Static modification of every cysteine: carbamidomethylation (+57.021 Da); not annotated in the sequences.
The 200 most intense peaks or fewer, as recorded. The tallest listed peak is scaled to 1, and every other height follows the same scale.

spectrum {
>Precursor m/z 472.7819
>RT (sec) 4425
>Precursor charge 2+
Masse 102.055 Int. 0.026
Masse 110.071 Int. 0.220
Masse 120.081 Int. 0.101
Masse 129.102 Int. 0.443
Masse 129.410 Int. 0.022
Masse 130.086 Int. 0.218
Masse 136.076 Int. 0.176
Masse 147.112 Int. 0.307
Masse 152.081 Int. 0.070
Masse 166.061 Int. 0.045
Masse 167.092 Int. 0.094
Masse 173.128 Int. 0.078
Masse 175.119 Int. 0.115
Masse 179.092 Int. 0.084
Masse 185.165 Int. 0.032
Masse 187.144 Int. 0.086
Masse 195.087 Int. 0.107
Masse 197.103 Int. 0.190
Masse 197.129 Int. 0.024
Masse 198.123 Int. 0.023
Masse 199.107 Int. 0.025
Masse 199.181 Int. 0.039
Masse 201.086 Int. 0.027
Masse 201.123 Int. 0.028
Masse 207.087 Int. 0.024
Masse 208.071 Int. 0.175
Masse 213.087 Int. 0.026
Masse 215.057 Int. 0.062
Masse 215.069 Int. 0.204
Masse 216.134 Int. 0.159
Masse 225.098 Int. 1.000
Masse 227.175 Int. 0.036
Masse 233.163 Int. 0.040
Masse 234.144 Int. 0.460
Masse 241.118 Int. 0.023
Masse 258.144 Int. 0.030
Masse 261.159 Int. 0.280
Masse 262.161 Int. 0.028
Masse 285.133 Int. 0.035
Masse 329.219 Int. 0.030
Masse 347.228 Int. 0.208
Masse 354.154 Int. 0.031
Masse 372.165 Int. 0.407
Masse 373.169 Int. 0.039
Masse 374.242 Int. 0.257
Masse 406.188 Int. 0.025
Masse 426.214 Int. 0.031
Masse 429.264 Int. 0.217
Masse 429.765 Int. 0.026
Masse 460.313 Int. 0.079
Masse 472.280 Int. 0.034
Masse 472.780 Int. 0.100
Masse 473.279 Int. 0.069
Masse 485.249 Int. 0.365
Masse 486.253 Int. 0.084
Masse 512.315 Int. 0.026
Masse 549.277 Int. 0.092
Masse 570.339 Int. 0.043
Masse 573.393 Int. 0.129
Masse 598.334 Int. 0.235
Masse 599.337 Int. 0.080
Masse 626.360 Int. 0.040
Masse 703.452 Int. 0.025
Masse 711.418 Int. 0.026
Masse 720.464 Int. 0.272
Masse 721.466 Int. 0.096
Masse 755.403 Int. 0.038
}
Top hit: SHFLIISK
Conf.: almost certain
Molecular formula: C45H73N11O11; Calculated monoisotopic mass: 943.5491 Da; Share of listed intensity explained: 78%; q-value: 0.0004; Neutral mass: 943.549 Da; Residues whose order the peaks leave open: none
What each peak is: 147.112 = y1 | 234.144 = y2 | 347.228 = y3 | 460.313 = y4 | 573.393 = y5 | 720.464 = y6 | 429.264 = y7^2 | 225.098 = b2 | 372.165 = b3 | 485.249 = b4 | 598.334 = b5 | 711.418 = b6 | 129.102 = y1-H2O | 130.086 = y1-NH3 | 216.134 = y2-H2O | 329.219 = y3-H2O | 207.087 = b2-H2O | 354.154 = b3-H2O | 197.103 = a2 | 570.339 = a5 | 472.780 = parent^2 | 173.128 = IS-CO internal | 199.181 = LI-CO internal | 201.123 = IS internal | 227.175 = LI internal | 233.163 = FL-CO internal | 261.159 = FL internal | 285.133 = HF internal | 374.242 = FLI internal | 110.071 = imm(H) | 120.081 = imm(F) | 262.161 = FL internal M+1 | 373.169 = b3 M+1 | 429.765 = y7^2 M+1 | 473.279 = parent^2 M+1 | 486.253 = b4 M+1 | 599.337 = b5 M+1 | 721.466 = y6 M+1

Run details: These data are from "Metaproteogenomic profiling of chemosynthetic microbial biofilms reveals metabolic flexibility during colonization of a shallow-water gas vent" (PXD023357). For digestion, trypsin was used.